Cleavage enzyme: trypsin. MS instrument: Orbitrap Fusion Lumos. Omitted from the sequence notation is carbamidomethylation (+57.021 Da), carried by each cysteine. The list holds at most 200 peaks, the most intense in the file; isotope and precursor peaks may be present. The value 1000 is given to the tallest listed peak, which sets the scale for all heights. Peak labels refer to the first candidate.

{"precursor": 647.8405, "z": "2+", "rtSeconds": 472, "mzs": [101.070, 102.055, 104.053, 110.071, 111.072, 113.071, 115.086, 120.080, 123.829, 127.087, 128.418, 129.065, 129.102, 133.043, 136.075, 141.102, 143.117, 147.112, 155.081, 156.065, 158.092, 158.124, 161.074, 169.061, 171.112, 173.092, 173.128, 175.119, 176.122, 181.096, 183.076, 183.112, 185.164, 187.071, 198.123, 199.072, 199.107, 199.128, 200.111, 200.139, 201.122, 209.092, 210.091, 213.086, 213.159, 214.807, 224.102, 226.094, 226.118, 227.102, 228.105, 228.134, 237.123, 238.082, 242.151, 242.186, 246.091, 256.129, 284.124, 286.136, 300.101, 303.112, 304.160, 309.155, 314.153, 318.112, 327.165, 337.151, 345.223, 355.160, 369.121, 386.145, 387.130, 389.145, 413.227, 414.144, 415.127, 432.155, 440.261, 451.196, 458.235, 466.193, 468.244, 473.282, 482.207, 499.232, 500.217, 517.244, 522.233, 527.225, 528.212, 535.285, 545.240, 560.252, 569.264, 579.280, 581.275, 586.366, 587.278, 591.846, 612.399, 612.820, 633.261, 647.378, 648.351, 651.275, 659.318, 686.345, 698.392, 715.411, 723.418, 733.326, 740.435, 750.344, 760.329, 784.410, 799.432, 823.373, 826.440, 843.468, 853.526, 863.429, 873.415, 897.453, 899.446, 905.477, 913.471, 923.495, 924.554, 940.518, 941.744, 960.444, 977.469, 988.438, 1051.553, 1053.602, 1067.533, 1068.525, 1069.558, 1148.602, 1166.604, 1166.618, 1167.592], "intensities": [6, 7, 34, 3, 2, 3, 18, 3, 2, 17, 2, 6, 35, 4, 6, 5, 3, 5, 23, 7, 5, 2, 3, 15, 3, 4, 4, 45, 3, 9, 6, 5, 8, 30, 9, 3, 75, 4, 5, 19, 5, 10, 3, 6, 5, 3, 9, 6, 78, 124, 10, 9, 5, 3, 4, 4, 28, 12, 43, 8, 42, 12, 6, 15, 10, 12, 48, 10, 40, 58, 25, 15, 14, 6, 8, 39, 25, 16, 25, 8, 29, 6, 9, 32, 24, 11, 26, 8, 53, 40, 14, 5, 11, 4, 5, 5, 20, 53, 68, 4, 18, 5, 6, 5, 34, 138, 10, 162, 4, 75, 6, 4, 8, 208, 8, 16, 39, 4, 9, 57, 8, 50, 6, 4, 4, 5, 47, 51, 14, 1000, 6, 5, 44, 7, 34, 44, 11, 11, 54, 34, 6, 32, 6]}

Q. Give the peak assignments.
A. {"940.518": "y8", "227.102": "internal PE", "226.118": "b3", "199.107": "internal PE-CO", "715.411": "y6", "355.160": "b4", "843.468": "y7", "1069.558": "y9", "586.366": "y5", "923.495": "y8-NH3", "327.165": "a4", "175.119": "y1", "284.124": "internal GPE", "345.223": "y3", "1148.602": "y10-H2O", "1051.553": "y9-H2O", "1166.618": "y10", "473.282": "y4", "155.081": "internal GP", "127.087": "internal GP-CO", "209.092": "internal PE-H2O", "228.105": "internal PE isotope", "337.151": "b4-H2O", "826.440": "y7-NH3", "198.123": "a3", "468.244": "internal PQEL", "413.227": "y7-H2O^2", "102.055": "imm(E)", "129.065": "b2", "101.070": "a2", "200.111": "internal PE-CO isotope", "535.285": "y9^2", "158.092": "y1-NH3", "242.151": "internal LQ", "176.122": "y1 isotope", "143.117": "internal GI-CO", "171.112": "internal GI"}

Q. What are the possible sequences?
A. AGPEPQELQGIR
Confidence: high, 99%
Also possible: none in contention